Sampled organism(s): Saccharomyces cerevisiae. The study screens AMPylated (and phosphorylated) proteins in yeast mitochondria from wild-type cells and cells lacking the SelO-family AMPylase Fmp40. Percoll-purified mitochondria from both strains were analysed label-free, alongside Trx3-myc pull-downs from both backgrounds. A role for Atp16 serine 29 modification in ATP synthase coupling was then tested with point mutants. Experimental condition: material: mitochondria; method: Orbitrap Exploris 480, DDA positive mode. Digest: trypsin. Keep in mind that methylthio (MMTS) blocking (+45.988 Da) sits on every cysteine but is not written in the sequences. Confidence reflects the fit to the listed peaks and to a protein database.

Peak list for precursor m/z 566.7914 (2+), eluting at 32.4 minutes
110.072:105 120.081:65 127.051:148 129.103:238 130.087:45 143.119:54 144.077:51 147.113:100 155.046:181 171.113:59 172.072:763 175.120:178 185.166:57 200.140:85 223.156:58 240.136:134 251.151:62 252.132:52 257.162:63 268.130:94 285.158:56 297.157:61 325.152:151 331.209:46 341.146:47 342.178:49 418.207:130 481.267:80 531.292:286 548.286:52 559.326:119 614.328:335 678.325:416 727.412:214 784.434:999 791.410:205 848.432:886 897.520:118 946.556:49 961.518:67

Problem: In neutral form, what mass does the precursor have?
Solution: With 1.00728 as the proton mass, (m/z − 1.00728) × 2 = 1131.568 Da.

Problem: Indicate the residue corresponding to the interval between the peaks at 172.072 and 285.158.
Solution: The match is leucine or isoleucine (L/I): gap 113.086, residue mass 113.084.

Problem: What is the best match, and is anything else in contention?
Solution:
#1 GNIGLM[Oxidation]LNER	99%

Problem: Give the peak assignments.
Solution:
784.43 y7-CH4SO
848.43 y7
172.07 b2
678.33 y5
614.33 y5-CH4SO
531.29 y4
727.41 y6-CH4SO
791.41 y6
155.05 b2-NH3
175.12 y1
325.15 b4-NH3
418.21 y3
897.52 y8-CH4SO
268.13 b3-NH3
481.27 y8++
961.52 y8
257.16 a3
171.11 int IG
285.16 b3
143.12 int IG-CO
144.08 a2
342.18 b4

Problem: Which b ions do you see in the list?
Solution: b2, b3 and b4.

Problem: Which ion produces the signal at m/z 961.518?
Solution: The annotation at m/z 961.518 is y8, which stands for the last 8 residues (IGLMLNER), charge 1+.

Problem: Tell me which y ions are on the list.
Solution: y1, y3, y4, y5, y6, y7 and y8.

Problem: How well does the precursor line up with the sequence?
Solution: Theory gives m/z 566.7926; the error is then -2.1 ppm.